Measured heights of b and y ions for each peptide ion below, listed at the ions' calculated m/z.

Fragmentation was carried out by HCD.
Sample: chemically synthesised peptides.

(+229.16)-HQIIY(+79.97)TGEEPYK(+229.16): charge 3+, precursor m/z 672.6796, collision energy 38
[
ion 248.147: 170 <b2^2>
ion 270.173: 30 <y2^2>
ion 304.690: 300 <b3^2>
ion 318.700: 320 <y3^2>
ion 361.232: 150 <b4^2>
ion 367.229: 180 <b1>
ion 376.276: 590 <y1>
ion 482.746: 270 <b5^2>
ion 495.288: 470 <b2>
ion 533.270: 30 <b6^2>
ion 539.339: 490 <y2>
ion 561.781: 50 <b7^2>
ion 608.372: 530 <b3>
ion 626.302: 20 <b8^2>
ion 636.392: 1000 <y3>
ion 721.456: 320 <b4>
ion 765.434: 90 <y4>
ion 894.477: 40 <y5>
ion 951.498: 60 <y6>
ion 964.485: 110 <b5>
ion 1052.546: 30 <y7>
ion 1065.533: 20 <b6>
ion 1122.555: 40 <b7>
ion 1251.597: 60 <b8>
ion 1380.640: 30 <b9>
]

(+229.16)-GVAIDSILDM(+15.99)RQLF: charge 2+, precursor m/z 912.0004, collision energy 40
[
ion 166.086: 119 <y1>
ion 279.170: 34 <y2>
ion 287.192: 610 <b1>
ion 386.260: 746 <b2>
ion 407.229: 17 <y3>
ion 457.297: 949 <b3>
ion 563.330: 153 <y4>
ion 570.381: 339 <b4>
ion 685.408: 1000 <b5>
ion 710.365: 119 <y5>
ion 772.440: 610 <b6>
ion 885.524: 305 <b7>
ion 998.608: 169 <b8>
ion 1113.635: 339 <b9>
]

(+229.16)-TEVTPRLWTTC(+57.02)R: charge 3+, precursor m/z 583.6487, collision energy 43
[
ion 175.119: 660 <y1>
ion 331.218: 200 <b1>
ion 335.150: 120 <y2>
ion 436.197: 120 <y3>
ion 457.269: 180 <b6^2>
ion 460.260: 1000 <b2>
ion 513.811: 50 <b7^2>
ion 537.245: 270 <y4>
ion 545.285: 50 <y8^2>
ion 559.329: 600 <b3>
ion 606.851: 30 <b8^2>
ion 645.343: 70 <y10^2>
ion 657.374: 50 <b9^2>
ion 660.377: 420 <b4>
ion 723.324: 270 <y5>
ion 757.429: 60 <b5>
ion 787.914: 50 <b11^2>
ion 836.408: 180 <y6>
]

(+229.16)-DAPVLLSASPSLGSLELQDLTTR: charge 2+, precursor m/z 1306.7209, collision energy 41
[
ion 175.119: 160 <y1>
ion 276.167: 50 <y2>
ion 345.197: 1000 <b1>
ion 377.214: 60 <y3>
ion 416.234: 720 <b2>
ion 490.298: 690 <y4>
ion 513.287: 530 <b3>
ion 605.325: 80 <y5>
ion 612.355: 890 <b4>
ion 725.440: 660 <b5>
ion 733.384: 50 <y6>
ion 838.524: 270 <b6>
ion 846.468: 210 <y7>
ion 925.556: 170 <b7>
ion 975.511: 40 <y8>
ion 996.593: 80 <b8>
ion 1083.625: 90 <b9>
ion 1088.595: 30 <y9>
ion 1175.627: 40 <y10>
ion 1232.648: 90 <y11>
ion 1267.710: 10 <b11>
ion 1345.732: 40 <y12>
ion 1432.764: 40 <y13>
ion 1529.817: 170 <y14>
ion 1616.849: 60 <y15>
ion 1687.886: 40 <y16>
ion 1774.918: 90 <y17>
ion 1888.002: 40 <y18>
]

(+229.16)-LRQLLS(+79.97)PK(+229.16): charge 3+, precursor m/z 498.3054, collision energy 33
[
ion 237.168: 60 <y2^2>
ion 250.181: 70 <b2^2>
ion 314.211: 90 <b3^2>
ion 343.254: 30 <b1>
ion 370.753: 170 <b4^2>
ion 376.276: 200 <y1>
ion 427.295: 200 <b5^2>
ion 473.328: 1000 <y2>
ion 497.780: 730 <y6^2>
ion 499.355: 40 <b2>
ion 559.320: 10 <b7^2>
ion 627.414: 10 <b3>
ion 640.327: 10 <y3>
ion 740.498: 20 <b4>
ion 853.582: 10 <b5>
]

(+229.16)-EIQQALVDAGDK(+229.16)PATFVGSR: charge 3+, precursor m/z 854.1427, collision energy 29
[
ion 175.119: 71 <y1>
ion 359.213: 214 <b1>
ion 472.297: 143 <b2>
ion 596.356: 1000 <y9^2>
ion 600.355: 143 <b3>
ion 682.380: 71 <y11^2>
ion 717.899: 786 <y12^2>
ion 728.414: 143 <b4>
ion 799.451: 214 <b5>
ion 834.447: 214 <y8>
ion 863.991: 143 <b12^2>
ion 912.535: 143 <b6>
ion 917.007: 71 <y16^2>
ion 981.036: 71 <y17^2>
ion 1011.604: 143 <b7>
ion 1101.608: 143 <y19^2>
ion 1126.631: 357 <b8>
ion 1191.705: 71 <y9>
ion 1193.655: 71 <b19^2>
ion 1369.716: 286 <b11>
ion 1549.817: 71 <y13>
]

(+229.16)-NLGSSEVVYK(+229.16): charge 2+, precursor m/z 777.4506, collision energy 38
[
ion 344.213: 1000 <b1>
ion 376.276: 620 <y1>
ion 457.297: 300 <b2>
ion 514.319: 200 <b3>
ion 539.339: 580 <y2>
ion 601.351: 120 <b4>
ion 638.407: 280 <y3>
ion 688.383: 90 <b5>
ion 737.476: 140 <y4>
ion 817.425: 360 <b6>
ion 866.518: 50 <y5>
ion 916.494: 280 <b7>
ion 953.551: 60 <y6>
ion 1015.562: 210 <b8>
ion 1040.583: 50 <y7>
ion 1097.604: 130 <y8>
ion 1178.625: 60 <b9>
ion 1210.688: 70 <y9>
]

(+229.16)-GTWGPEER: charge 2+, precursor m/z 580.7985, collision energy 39
[
ion 175.119: 900 <y1>
ion 287.192: 150 <b1>
ion 304.162: 1000 <y2>
ion 388.239: 320 <b2>
ion 433.204: 10 <y3>
ion 530.257: 90 <y4>
ion 574.319: 290 <b3>
ion 587.278: 170 <y5>
ion 631.340: 720 <b4>
ion 728.393: 20 <b5>
ion 773.358: 120 <y6>
ion 857.435: 410 <b6>
ion 874.405: 60 <y7>
ion 986.478: 160 <b7>
]

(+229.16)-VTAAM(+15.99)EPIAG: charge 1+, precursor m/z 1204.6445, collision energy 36
[
ion 260.160: 20 <y3>
ion 329.239: 590 <b1>
ion 357.213: 140 <y4>
ion 430.286: 560 <b2>
ion 486.256: 10 <y5>
ion 501.323: 770 <b3>
ion 572.361: 1000 <b4>
ion 719.396: 150 <b5>
ion 848.439: 100 <b6>
ion 945.491: 20 <b7>
ion 1058.575: 20 <b8>
]

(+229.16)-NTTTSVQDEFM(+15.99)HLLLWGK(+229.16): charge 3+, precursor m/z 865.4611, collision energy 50
[
ion 344.213: 540 <b1>
ion 376.276: 910 <y1>
ion 433.297: 740 <y2>
ion 445.261: 430 <b2>
ion 546.308: 470 <b3>
ion 619.377: 620 <y3>
ion 647.356: 540 <b4>
ion 732.461: 180 <y4>
ion 734.388: 1000 <b5>
ion 833.457: 350 <b6>
ion 845.545: 70 <y5>
ion 961.515: 130 <b7>
ion 1076.542: 350 <b8>
ion 1205.585: 160 <b9>
]

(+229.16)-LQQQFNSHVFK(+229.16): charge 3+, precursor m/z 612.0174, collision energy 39
[
ion 343.254: 140 <b1>
ion 376.276: 280 <y1>
ion 380.239: 110 <y4^2>
ion 423.755: 30 <y5^2>
ion 471.313: 230 <b2>
ion 480.777: 10 <y6^2>
ion 523.344: 1000 <y2>
ion 599.371: 210 <b3>
ion 606.820: 80 <b8^2>
ion 622.413: 550 <y3>
ion 656.354: 30 <b9^2>
ion 682.370: 80 <y9^2>
ion 727.430: 290 <b4>
ion 729.888: 10 <b10^2>
ion 759.471: 90 <y4>
ion 846.503: 90 <y5>
ion 874.498: 130 <b5>
ion 960.546: 60 <y6>
ion 988.541: 160 <b6>
ion 1075.573: 150 <b7>
ion 1107.615: 10 <y7>
]

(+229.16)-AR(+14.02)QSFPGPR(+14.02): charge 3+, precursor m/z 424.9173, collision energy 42
[
ion 172.108: 200 <y3^2>
ion 189.135: 490 <y1>
ion 220.634: 130 <y4^2>
ion 236.166: 100 <b2^2>
ion 286.187: 180 <y2>
ion 300.195: 20 <b3^2>
ion 301.207: 140 <b1>
ion 343.209: 310 <y3>
ion 343.711: 200 <b4^2>
ion 417.245: 200 <b5^2>
ion 440.262: 1000 <y4>
ion 465.772: 90 <b6^2>
ion 494.282: 210 <b7^2>
ion 587.330: 120 <y5>
ion 674.362: 150 <y6>
ion 686.415: 30 <b4>
ion 802.421: 150 <y7>
ion 833.483: 100 <b5>
]

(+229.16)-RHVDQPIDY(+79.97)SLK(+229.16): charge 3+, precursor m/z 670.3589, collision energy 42
[
ion 193.639: 10 <b1^2>
ion 311.703: 50 <b3^2>
ion 369.216: 1000 <b4^2>
ion 376.276: 330 <y1>
ion 386.271: 110 <b1>
ion 433.246: 310 <b5^2>
ion 481.772: 220 <b6^2>
ion 489.360: 140 <y2>
ion 523.330: 30 <b2>
ion 538.314: 40 <b7^2>
ion 576.392: 170 <y3>
ion 595.828: 180 <b8^2>
ion 622.399: 20 <b3>
ion 717.342: 10 <b9^2>
ion 737.426: 250 <b4>
ion 819.422: 120 <y4>
ion 865.484: 90 <b5>
ion 934.448: 130 <y5>
ion 1144.585: 30 <y7>
ion 1190.648: 20 <b8>
]

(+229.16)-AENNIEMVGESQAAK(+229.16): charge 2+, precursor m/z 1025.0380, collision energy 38
[
ion 301.207: 450 <b1>
ion 376.276: 980 <y1>
ion 430.250: 530 <b2>
ion 447.313: 580 <y2>
ion 518.350: 500 <y3>
ion 544.293: 400 <b3>
ion 658.336: 1000 <b4>
ion 733.441: 300 <y5>
ion 771.420: 420 <b5>
ion 900.462: 1000 <b6>
ion 919.505: 670 <y7>
ion 1018.573: 190 <y8>
ion 1031.503: 680 <b7>
ion 1130.571: 370 <b8>
ion 1149.614: 190 <y9>
ion 1187.593: 180 <b9>
ion 1278.656: 200 <y10>
ion 1316.635: 120 <b10>
]